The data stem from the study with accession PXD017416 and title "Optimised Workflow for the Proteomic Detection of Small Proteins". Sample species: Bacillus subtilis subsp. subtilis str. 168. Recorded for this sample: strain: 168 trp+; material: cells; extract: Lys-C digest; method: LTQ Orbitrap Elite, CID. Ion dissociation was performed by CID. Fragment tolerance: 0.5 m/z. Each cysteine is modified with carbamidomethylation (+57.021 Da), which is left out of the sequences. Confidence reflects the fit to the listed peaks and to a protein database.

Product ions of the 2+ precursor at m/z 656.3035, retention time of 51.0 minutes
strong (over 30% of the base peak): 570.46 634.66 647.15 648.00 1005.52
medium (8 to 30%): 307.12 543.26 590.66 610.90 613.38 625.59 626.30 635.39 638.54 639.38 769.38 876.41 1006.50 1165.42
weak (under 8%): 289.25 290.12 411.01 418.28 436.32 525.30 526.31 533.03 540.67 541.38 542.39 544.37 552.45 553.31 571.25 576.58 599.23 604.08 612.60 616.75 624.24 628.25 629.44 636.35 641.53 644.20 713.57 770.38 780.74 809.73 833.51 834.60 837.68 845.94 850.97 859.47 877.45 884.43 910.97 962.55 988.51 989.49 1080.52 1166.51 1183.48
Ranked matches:
1) [+43.0058]-EVRDLGYECK (probable, 90%)
Calculated mass: 1310.5925 Da; Share of listed intensity explained: 43%; Bonds covered: 7 of 9; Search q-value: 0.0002; Precursor neutral mass: 1310.592 Da; Order not fixed by the main ion series: V2-R3, L5-G6
Annotation: {"y2": 307.12, "y3": 436.32, "y4": 599.23, "y6": 769.38, "y7": 884.43, "y9²⁺": 570.46, "b4": 543.26, "b7": 876.41, "b8": 1005.52, "b9": 1165.42, "b4-H2O": 525.30, "b4-NH3": 526.31, "b7-NH3": 859.47, "b8-NH3": 988.51, "p-H2O²⁺": 647.15, "b4 M+1": 544.37, "y6 M+1": 770.38, "b7 M+1": 877.45, "b8-NH3 M+1": 989.49, "b8 M+1": 1006.50, "b9 M+1": 1166.51}